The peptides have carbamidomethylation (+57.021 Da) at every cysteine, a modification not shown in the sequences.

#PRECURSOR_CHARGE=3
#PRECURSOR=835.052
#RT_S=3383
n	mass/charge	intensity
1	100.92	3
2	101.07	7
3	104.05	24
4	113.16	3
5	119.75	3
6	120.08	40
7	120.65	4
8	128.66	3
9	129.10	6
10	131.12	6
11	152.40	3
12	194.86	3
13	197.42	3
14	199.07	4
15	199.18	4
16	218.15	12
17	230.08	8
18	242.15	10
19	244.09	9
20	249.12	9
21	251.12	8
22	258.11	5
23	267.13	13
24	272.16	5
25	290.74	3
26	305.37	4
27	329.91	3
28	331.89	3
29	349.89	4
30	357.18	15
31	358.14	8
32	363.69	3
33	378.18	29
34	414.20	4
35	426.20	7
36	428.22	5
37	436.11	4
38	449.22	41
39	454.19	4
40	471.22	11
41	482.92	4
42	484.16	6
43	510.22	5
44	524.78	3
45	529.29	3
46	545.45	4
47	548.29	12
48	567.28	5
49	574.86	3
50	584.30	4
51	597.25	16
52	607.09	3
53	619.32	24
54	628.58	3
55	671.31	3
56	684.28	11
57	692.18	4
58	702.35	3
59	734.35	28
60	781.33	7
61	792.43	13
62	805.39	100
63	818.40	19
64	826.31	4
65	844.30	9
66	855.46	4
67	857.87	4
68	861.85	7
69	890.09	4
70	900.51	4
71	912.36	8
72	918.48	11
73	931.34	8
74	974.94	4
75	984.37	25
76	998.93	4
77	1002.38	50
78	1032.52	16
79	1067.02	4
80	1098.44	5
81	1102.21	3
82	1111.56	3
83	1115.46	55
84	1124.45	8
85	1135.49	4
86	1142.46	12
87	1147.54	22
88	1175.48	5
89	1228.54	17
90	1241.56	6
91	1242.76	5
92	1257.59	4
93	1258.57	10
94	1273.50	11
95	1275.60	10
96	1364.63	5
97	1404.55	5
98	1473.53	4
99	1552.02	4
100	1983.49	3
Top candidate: N(deam)ACHLSCSALLQDNIADAVACAK (confidence 99%)
Formula: C101H167N31O37S3 | Explained intensity: 61% | Taxon: Homo sapiens | Precursor neutral mass: 2502.134 Da | Residues whose order the peaks leave open: N1-H4, A22-K23
Ion assignments: 101.07 [Q immonium] | 129.10 [y1-H2O] | 218.15 [y2] | 230.08 [int DN] | 242.15 [int LQ] | 244.09 [int QD] | 258.11 [int ADA] | 272.16 [int SAL] | 357.18 [int LQD] | 358.14 [int QDN] | 378.18 [y3] | 414.20 [int DNIA] | 449.22 [y4] | 471.22 [int LQDN] | 484.16 [b4] | 548.29 [y5] | 597.25 [b5] | 619.32 [y6] | 684.28 [b6] | 734.35 [y7] | 805.39 [y8] | 844.30 [b7] | 918.48 [y9] | 931.34 [b8] | 984.37 [b9-H2O] | 1002.38 [b9] | 1032.52 [y10] | 1098.44 [b10-NH3] | 1115.46 [b10] | 1147.54 [y11] | 1228.54 [b11] | 1257.59 [y12-H2O] | 1258.57 [y12-NH3] | 1275.60 [y12]

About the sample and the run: organism=Homo sapiens. Conditions of this sample: clinical group: histologically normal; time: adult; material: monocytes; extract: basic reversed-phase peptide fractionation; method: basic reversed-phase fractionation, LTQ Orbitrap Velos; fraction: 10. MS2 fragmentation method: HCD.